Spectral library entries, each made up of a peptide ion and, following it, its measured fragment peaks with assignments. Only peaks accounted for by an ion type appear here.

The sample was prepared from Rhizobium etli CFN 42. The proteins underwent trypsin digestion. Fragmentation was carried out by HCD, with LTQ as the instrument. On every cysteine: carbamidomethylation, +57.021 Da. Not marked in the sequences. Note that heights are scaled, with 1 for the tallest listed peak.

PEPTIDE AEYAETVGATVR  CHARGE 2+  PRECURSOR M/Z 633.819
(136.0762;0.681) (imm. Y)
(173.0926;0.349) (a2)
(175.1194;0.358) (y1)
(201.0875;0.612) (b2)
(207.1134;0.219) (internal YA-CO)
(235.1083;0.228) (internal YA)
(346.1404;0.051) (b3-H2O)
(364.1512;0.510) (b3)
(375.2360;0.124) (y3)
(435.1886;0.128) (b4)
(446.2744;0.137) (y4)
(465.1998;0.049) (internal YAET)
(503.2949;0.890) (y5)
(602.3635;0.453) (y6)
(703.4112;0.809) (y7)
(814.4430;0.119) (y8-H2O)
(832.4537;1.000) (y8)
(885.4791;0.092) (y9-H2O)
(903.4915;0.945) (y9)
(1048.5439;0.057) (y10-H2O)
(1066.5557;0.580) (y10)
Match confidence: 0.99

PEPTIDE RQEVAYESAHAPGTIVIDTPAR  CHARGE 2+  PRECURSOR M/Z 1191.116
(157.1086;0.028) (y1-H2O)
(175.1194;0.139) (y1)
(326.1820;0.038) (y3-NH3)
(343.2093;0.066) (y3)
(414.2109;0.056) (b3)
(426.2469;0.014) (y4-H2O)
(427.2273;0.025) (y4-NH3)
(444.2574;1.000) (y4)
(559.2852;0.027) (y5)
(584.3160;0.015) (b5)
(796.8970;0.015) (b15-H2O^2+)
(805.8979;0.017) (b15^2+)
(855.4363;0.044) (b16^2+)
(876.4186;0.090) (b7)
(884.5264;0.014) (y8)
(963.4574;0.012) (b8)
(969.4847;0.013) (b18^2+)
(1034.4927;0.044) (b9)
(1113.0692;0.013) (y21^2+)
(1113.5647;0.032) (y21^2+ isotope)
(1122.6261;0.012) (y11-NH3)
(1139.6469;0.135) (y11)
(1154.5211;0.016) (b10-NH3)
(1171.5580;0.057) (b10)
(1182.1085;0.150) (parent-H2O^2+)
(1182.6073;0.566) (parent-NH3^2+)
(1210.6780;0.056) (y12)
(1214.5941;0.034) (a11)
(1225.5674;0.028) (b11-NH3)
(1242.5881;0.134) (b11)
(1347.7383;0.042) (y13)
(1505.8080;0.083) (y15)
(1920.9498;0.027) (b18-NH3)
(1937.9749;0.256) (b18)
Match confidence: 0.99

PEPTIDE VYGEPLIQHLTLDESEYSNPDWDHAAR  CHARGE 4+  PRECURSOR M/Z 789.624
(136.0761;0.923) (imm. Y)
(175.1194;0.166) (y1)
(183.1493;0.064) (internal PL-CO)
(187.0719;0.068) (internal GE)
(211.1444;0.116) (internal PL)
(221.0927;0.095) (internal YG)
(235.1446;1.000) (a2)
(263.1396;0.359) (b2)
(317.1940;0.095) (y3)
(320.1611;0.260) (b3)
(350.1354;0.108) (internal YGE)
(421.2101;0.087) (a4)
(449.2036;0.106) (b4)
(454.2530;0.232) (y4)
(475.2192;0.065) (y8-H2O^2+)
(484.2237;0.502) (y8^2+)
(541.2457;0.098) (y9^2+)
(569.2804;0.127) (y5)
(589.3474;0.069) (internal PLIQH)
(702.4305;0.089) (internal PLIQHL)
(755.3579;0.225) (y6)
(870.3872;0.139) (y7)
(903.0992;0.172) (y23^3+)
(965.1221;0.120) (y25^3+)
(967.4388;0.986) (y8)
(1003.4302;0.065) (y17^2+)
(1081.4799;0.238) (y9)
(1128.4974;0.101) (y19^2+)
(1168.5139;0.319) (y10)
(1184.0237;0.090) (y20-NH3^2+)
(1331.5765;0.142) (y11)
Match confidence: 0.99

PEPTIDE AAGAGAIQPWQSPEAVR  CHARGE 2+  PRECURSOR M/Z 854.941
(175.1194;0.185) (y1)
(200.1034;0.057) (b3)
(242.1505;0.040) (internal GAI)
(257.1252;0.054) (internal AGAG)
(328.1622;0.101) (b5)
(345.2254;0.052) (y3)
(371.2048;0.085) (a6)
(381.1889;0.057) (b6-H2O)
(399.1997;0.195) (b6)
(484.2888;0.072) (a7)
(494.2737;0.049) (b7-H2O)
(512.2835;0.076) (b7)
(571.3210;0.079) (y5)
(640.3427;0.046) (b8)
(658.3530;0.119) (y6)
(786.4121;0.052) (y7)
(972.4929;0.050) (y8)
(1069.5444;1.000) (y9)
(1197.6031;0.332) (y10)
(1310.6917;0.088) (y11)
(1311.6965;0.106) (y11 isotope)
(1438.7500;0.066) (y13)
Match confidence: 0.99

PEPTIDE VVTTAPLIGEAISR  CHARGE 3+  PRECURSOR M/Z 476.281
(157.1340;0.186) (internal AI-CO)
(171.1497;0.241) (a2)
(175.1195;0.196) (y1)
(183.1497;0.077) (internal PL-CO)
(185.1290;0.066) (internal AI)
(187.0716;0.064) (internal GE)
(199.1447;0.108) (b2)
(211.1446;0.112) (internal PL)
(258.1089;0.053) (internal GEA)
(262.1513;0.091) (y2)
(373.2096;0.070) (internal VTTA)
(375.2360;0.130) (y3)
(383.2303;0.048) (b4-H2O)
(446.2732;0.303) (y4)
(454.2671;0.127) (b5-H2O)
(472.2785;0.139) (b5)
(478.2824;0.080) (y9^2+)
(569.3252;0.050) (b6)
(575.3165;0.157) (y5)
(632.3376;1.000) (y6)
(664.4050;0.075) (b7-H2O)
(682.4157;0.052) (b7)
(745.4219;0.281) (y7)
(858.5075;0.059) (y8)
(955.5591;0.161) (y9)
(1026.5994;0.045) (y10)
Match confidence: 0.99